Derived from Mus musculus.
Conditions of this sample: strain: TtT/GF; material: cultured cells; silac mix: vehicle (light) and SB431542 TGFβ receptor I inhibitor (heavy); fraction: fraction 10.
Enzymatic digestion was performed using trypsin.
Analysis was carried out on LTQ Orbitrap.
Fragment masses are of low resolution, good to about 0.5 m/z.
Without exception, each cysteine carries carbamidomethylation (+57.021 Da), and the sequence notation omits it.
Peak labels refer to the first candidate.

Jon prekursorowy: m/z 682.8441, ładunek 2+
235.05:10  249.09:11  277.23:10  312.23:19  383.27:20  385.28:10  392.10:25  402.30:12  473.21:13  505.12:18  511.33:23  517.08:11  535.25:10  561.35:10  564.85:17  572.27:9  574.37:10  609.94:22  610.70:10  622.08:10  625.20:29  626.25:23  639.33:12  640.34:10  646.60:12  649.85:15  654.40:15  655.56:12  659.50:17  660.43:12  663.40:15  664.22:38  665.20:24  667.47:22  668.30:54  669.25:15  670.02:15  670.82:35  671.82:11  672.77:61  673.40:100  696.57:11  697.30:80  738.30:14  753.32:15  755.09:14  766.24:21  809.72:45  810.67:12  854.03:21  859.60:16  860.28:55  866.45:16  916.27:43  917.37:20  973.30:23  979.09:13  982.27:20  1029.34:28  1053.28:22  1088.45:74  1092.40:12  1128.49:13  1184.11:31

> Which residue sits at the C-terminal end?
Arginine, written R.

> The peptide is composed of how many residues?
Its length is 10 residues.

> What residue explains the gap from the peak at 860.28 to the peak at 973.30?
The spacing of 113.02 matches leucine or isoleucine (L/I), whose residue mass is 113.08.

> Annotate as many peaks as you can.
y(2) +MR(+6) at 312.23; y(3) +A at 383.27; y(4) +Q at 511.33; y(5) +W at 697.30; y(6) +Y at 860.28; y(7) +L at 973.30; y(8) +D at 1088.45; b(2) +LY at 277.23; b(3) +D at 392.10; b(4) +L at 505.12; b(5) +Y at 668.30; b(7) +WQ at 982.27; b(8) +A at 1053.28; a(2) at 249.09; precursor-18^2 at 673.40; b(5) isotope at 669.25

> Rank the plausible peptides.
LYDLYWQAMR(+6) (secure, 99%)

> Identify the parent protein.
Myb-binding protein 1A (Mybbp1a, Q7TPV4), residues 1132 to 1141.